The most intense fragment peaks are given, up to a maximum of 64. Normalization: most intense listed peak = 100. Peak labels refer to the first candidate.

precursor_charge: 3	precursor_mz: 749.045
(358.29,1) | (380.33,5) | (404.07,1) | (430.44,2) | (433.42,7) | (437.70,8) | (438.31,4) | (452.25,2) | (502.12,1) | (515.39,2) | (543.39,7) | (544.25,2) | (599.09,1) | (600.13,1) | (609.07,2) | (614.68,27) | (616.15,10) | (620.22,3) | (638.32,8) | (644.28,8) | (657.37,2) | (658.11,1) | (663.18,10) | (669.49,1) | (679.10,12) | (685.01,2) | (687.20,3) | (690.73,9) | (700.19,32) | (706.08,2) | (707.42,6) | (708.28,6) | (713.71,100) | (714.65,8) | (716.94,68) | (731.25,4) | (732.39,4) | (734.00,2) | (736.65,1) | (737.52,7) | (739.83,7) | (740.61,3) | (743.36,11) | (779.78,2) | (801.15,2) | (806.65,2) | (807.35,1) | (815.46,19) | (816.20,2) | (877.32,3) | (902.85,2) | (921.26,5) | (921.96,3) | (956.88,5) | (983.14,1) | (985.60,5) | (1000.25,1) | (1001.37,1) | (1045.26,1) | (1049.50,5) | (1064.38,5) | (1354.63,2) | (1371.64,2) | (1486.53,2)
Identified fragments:
| m/z | ion |
|---|---|
| 616.15 | y6 |
| 687.20 | y7 +A |
| 1371.64 | y13 |
| 644.28 | b2 +[TMT6plex]-K[TMT6plex]G |
| 380.33 | b3 2+ +D |
| 437.70 | b4 2+ +D |
| 815.46 | b11 2+ |
| 614.68 | b13 3+ +PD |
| 956.88 | b14 2+ +A |
| 1049.50 | b16 2+ +GQ |
| 700.19 | b16 3+ |
| 743.36 | p-H2O 3+ |
Sequences that fit: {"[TMT6plex]-K[TMT6plex]GDDQNRQTGAPDAGQE": "confident, 99%"}
PTMs: a TMT 6/10/11-plex tag on the N-terminus and a TMT 6/10/11-plex tag on K1; Intensity explained: 28%; Protein match: T-complex protein 1 subunit gamma (Cct3, P80318); Species: Mus musculus; Residues the ladder does not order: K1-G2, Q5-G10, P12-D13, G15-Q16

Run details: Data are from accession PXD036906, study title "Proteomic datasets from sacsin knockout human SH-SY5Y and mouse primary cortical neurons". Derived from Mus musculus. Peptides were produced with trypsin as the protease. Which fragmentation method? CID. MS2 resolution: low (0.5 m/z tolerance).